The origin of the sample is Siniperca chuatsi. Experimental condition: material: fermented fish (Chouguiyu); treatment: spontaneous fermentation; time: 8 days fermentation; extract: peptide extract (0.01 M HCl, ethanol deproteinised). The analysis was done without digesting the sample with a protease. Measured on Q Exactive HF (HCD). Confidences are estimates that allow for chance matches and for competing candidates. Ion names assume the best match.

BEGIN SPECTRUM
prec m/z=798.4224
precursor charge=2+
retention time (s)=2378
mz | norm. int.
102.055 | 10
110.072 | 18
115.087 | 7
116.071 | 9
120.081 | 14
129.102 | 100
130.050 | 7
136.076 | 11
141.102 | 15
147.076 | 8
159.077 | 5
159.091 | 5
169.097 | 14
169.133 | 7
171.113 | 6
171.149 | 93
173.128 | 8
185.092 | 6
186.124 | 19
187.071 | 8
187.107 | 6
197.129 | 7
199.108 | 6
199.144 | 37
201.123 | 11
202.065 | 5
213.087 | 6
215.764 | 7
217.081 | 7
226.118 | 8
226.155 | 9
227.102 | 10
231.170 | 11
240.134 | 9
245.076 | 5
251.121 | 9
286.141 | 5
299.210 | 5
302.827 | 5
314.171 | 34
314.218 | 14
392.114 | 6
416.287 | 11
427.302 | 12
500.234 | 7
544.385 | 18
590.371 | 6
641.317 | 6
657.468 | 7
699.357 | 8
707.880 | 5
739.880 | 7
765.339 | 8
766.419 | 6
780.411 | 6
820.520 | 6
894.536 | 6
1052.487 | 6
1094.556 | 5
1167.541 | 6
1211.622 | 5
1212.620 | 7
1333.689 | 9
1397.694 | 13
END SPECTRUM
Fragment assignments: immonium E (102.055) | immonium Y (136.076) | a(2) (171.149) | b(2) (199.144) | y(2) (231.170) | int. VDA (286.141) | int. LKG (299.210) | b(3) (314.171) | int. KGK (314.218) | int. DEM[Oxidation] (392.114) | y(4) (416.287) | int. LKGK (427.302) | b(5) (500.234) | y(5) (544.385) | y(6) (657.468) | y(12)^2 (699.357) | b(13)^2 (739.880) | parent-64^2 (766.419) | y(7) (820.520) | y(10) (1211.622) | y(10) isotope (1212.620) | y(12) (1397.694)
First choice: VVDADEM[Oxidation]YLKGKLV
Confidence: 99%
Mods: oxidation on M7
Precursor error: +1.6 ppm
Cleavages seen: 10 of 13
Measured neutral mass: 1594.830 Da
Residues the ladder does not order: E6-M7, G11-K12